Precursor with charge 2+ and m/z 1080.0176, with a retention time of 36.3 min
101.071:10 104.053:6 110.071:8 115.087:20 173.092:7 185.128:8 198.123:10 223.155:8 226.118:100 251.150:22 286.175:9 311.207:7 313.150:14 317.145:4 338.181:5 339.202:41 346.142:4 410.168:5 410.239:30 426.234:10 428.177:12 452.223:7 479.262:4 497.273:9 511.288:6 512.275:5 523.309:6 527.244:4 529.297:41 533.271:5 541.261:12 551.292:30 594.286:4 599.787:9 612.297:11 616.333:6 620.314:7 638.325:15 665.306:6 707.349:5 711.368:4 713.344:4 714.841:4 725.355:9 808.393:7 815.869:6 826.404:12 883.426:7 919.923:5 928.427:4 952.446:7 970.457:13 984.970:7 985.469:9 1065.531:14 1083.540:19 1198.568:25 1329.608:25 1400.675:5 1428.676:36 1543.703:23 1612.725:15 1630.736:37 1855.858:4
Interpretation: HLSNVSSTGSIDMVDSPQLAT (0.99)
Chemical formula: C89H147N25O35S
Monoisotopic mass: 2158.0212 Da
Intensity explained: 89%
Cleavages seen: 17 of 20
From protein: Microtubule-associated protein tau (MAPT, P10636)
Organism: Homo sapiens
Specificity: one end was not made by the enzyme
Residues the ladder does not order: H1-L2, P17-Q18, A20-T21
Assigned peaks:
  529.297 y5
  616.333 y6
  251.150 b2
  338.181 b3
  452.223 b4
  551.292 b5
  638.325 b6
  725.355 b7
  826.404 b8
  883.426 b9
  970.457 b10
  1083.540 b11
  1198.568 b12
  599.787 b12 2+
  1329.608 b13
  665.306 b13 2+
  1428.676 b14
  714.841 b14 2+
  1543.703 b15
  1630.736 b16
  815.869 b16 2+
  1855.858 b18
  928.427 b18 2+
  984.970 b19 2+
  173.092 y2-H2O
  286.175 y3-H2O
  511.288 y5-H2O
  512.275 y5-NH3
  713.344 y7-H2O
  620.314 b6-H2O
  707.349 b7-H2O
  808.393 b8-H2O
  952.446 b10-H2O
  1065.531 b11-H2O
  533.271 b11-H2O 2+
  1612.725 b16-H2O
  223.155 a2
  1400.675 a14
  185.128 LA internal
  198.123 PQ-CO internal
  226.118 PQ internal
  313.150 SPQ internal
  339.202 PQL internal
  346.142 DMV internal
  410.239 PQLA internal
  426.234 SPQL internal
  428.177 DSPQ internal
  101.071 imm. Q
  104.053 imm. M
  110.071 imm. H
  985.469 b19 2+ 13C

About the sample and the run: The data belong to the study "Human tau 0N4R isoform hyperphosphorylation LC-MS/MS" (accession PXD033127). Sample: Homo sapiens. The digestion used trypsin. Spectra were acquired on Q Exactive.